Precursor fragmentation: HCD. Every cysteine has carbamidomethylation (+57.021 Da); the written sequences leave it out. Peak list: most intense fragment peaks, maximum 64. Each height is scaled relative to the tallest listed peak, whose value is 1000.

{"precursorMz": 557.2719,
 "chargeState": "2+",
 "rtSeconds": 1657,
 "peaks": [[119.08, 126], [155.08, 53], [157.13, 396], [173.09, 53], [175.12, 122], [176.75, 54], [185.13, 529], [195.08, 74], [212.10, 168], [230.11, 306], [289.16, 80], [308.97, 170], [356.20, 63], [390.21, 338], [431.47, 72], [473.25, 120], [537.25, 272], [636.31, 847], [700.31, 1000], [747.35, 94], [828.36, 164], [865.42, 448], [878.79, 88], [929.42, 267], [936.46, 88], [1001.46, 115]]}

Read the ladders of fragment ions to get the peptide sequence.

The 2+ precursor at m/z 557.2719 corresponds to a neutral mass of 1112.529 Da.

y ladder, starting at 19.018 for water plus a proton, read from the C-terminus:
y1 175.12: +156.10 = R
y2 289.16: +114.04 = N
y3 390.21: +101.05 = T
y4 537.25: +147.04 = M(+15.99)
y5 700.31: +163.06 = Y
y6 828.36: +128.05 = Q
y7 929.42: +101.06 = T
From the end of the y ladder to the whole peptide (MH+): 184.12 = maybe A + L/I; order not shown

Putting the steps together: [184.12 Da]TQYM(ox)TNR. This is not a full sequence.

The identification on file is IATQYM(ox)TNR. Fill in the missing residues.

- IA: calculated 184.121, observed 184.12
Its calculated mass is 1112.528 Da, and the precursor gives 1112.529.

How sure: confident
Ion assignments: y1 at 175.12 | y2 at 289.16 | y3 at 390.21 | y4 at 537.25 | y5 at 700.31 | y6 at 828.36 | y7 at 929.42 | b2 at 185.13 | y4-CH4SO at 473.25 | y5-CH4SO at 636.31 | y7-CH4SO at 865.42 | y8-CH4SO at 936.46 | a2 at 157.13 | internal AT-H2O at 155.08 | internal AT at 173.09 | internal TQ-H2O at 212.10 | internal TQ at 230.11